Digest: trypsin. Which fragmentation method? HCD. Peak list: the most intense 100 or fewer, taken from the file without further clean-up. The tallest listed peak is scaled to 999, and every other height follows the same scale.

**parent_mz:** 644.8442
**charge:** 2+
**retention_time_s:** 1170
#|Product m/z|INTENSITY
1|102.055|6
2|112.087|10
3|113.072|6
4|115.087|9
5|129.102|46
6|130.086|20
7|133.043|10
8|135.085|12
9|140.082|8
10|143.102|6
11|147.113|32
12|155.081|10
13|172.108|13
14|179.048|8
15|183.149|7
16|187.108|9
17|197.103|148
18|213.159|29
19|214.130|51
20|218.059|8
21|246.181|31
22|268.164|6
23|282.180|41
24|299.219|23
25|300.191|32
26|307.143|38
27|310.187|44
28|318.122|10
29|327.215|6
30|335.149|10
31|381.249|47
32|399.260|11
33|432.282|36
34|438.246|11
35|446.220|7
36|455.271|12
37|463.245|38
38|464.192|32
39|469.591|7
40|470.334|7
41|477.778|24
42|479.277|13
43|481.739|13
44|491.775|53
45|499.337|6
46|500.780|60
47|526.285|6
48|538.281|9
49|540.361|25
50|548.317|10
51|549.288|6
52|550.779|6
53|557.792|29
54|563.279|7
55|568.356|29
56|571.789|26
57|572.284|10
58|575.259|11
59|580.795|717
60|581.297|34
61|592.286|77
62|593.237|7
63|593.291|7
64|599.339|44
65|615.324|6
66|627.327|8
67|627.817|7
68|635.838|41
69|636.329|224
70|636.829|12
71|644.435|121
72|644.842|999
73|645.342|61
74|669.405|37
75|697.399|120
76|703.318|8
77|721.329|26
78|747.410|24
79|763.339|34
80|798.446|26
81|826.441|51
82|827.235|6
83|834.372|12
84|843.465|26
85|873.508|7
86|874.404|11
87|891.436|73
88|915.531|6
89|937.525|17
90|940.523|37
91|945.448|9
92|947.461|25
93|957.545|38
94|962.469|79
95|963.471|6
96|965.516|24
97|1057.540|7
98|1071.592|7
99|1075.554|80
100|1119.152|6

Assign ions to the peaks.
147.113 is y1, 307.143 is y2, 463.245 is y3, 592.286 is y4, 721.329 is y5, 891.436 is y7, 446.220 is y7 2+, 962.469 is y8, 481.739 is y8 2+, 1075.554 is y9, 538.281 is y9 2+, 214.130 is b2, 327.215 is b3, 455.271 is b5, 568.356 is b6, 697.399 is b7, 826.441 is b8, 491.775 is b9 2+, 571.789 is b10 2+, 129.102 is y1-H2O, 130.086 is y1-NH3, 575.259 is y4-NH3, 703.318 is y5-H2O, 874.404 is y7-NH3, 945.448 is y8-NH3, 1057.540 is y9-H2O, 197.103 is b2-NH3, 310.187 is b3-NH3, 438.246 is b5-NH3, 965.516 is b9-NH3, 563.279 is b10-NH3 2+, 299.219 is a3, 540.361 is a6, 669.405 is a7, 798.446 is a8, 635.838 is precursor-H2O 2+, 636.329 is precursor-NH3 2+, 644.842 is precursor 2+, 102.055 is imm E, 112.087 is imm R-NH3, 133.043 is imm C(cam), 593.291 is y4 13C, 636.829 is precursor-NH3 2+ 13C, 645.342 is precursor 2+ 13C, 963.471 is y8 13C

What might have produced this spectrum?
GRLAGIEERC(cam)K, 99%

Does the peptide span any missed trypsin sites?
No cut occurred after R2 and R9, so the count is 2.

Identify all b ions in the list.
b2, b3, b5, b6, b7, b8, b9 and b10.

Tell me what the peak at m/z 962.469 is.
The annotation at m/z 962.469 is y8, which stands for the last 8 residues (AGIEERCK), charge 1+.